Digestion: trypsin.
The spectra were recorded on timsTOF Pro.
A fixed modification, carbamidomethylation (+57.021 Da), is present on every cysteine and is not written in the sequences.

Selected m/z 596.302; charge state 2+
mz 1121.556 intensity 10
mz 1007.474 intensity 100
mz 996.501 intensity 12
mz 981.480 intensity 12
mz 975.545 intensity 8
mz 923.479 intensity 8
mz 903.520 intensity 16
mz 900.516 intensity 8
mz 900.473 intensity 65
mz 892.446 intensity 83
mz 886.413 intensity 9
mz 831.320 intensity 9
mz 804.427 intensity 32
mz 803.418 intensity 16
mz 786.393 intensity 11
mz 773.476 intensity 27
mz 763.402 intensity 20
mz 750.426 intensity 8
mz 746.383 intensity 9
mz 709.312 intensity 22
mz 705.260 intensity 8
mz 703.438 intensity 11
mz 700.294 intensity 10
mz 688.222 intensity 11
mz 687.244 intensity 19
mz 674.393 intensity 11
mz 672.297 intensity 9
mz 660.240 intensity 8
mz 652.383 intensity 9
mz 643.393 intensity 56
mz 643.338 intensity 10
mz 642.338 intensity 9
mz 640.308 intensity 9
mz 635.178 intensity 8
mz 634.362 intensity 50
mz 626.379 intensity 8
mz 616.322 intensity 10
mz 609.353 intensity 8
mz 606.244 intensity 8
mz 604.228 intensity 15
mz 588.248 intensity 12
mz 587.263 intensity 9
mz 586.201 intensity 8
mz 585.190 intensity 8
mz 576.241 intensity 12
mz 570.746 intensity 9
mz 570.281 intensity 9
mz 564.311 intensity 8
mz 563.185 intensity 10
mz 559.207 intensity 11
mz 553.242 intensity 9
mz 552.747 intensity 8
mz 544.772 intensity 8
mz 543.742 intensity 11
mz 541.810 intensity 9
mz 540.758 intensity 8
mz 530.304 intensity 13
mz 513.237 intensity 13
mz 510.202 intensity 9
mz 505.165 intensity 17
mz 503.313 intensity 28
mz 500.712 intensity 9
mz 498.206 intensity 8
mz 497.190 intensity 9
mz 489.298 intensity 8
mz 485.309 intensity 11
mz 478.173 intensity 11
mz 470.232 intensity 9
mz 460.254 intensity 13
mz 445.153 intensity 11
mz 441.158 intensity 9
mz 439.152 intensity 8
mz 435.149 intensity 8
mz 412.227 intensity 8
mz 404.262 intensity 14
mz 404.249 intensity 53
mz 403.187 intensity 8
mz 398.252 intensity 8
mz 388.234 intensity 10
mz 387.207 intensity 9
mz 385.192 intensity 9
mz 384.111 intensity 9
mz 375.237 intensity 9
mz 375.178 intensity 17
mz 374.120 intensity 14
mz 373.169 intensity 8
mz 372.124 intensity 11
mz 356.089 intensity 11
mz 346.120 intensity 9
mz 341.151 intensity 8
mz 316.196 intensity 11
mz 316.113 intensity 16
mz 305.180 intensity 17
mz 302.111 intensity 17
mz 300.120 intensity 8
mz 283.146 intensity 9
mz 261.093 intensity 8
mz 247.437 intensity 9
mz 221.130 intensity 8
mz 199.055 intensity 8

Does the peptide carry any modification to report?
None.

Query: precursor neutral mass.
Computed: 1190.589 Da. Method: (m/z − 1.00728) × 2.

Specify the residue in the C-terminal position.
That is lysine (K).

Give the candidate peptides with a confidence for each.
ALDEEMVVGTK - 99%

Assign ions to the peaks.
{"y(3)": 305.180, "internal DEE": 374.120, "internal MVVG": 387.207, "y(4)": 404.249, "y(5)-H2O": 485.309, "y(5)": 503.313, "y(6)": 634.362, "y(7)-NH3": 746.383, "y(7)": 763.402, "y(8)": 892.446, "y(9)": 1007.474}

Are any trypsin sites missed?
No site was missed.

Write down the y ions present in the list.
y3, y4, y5, y6, y7, y8 and y9.

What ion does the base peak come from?
The peak at m/z 1007.474 is assigned to y(9), which represents the last 9 residues (DEEMVVGTK), charge 1+.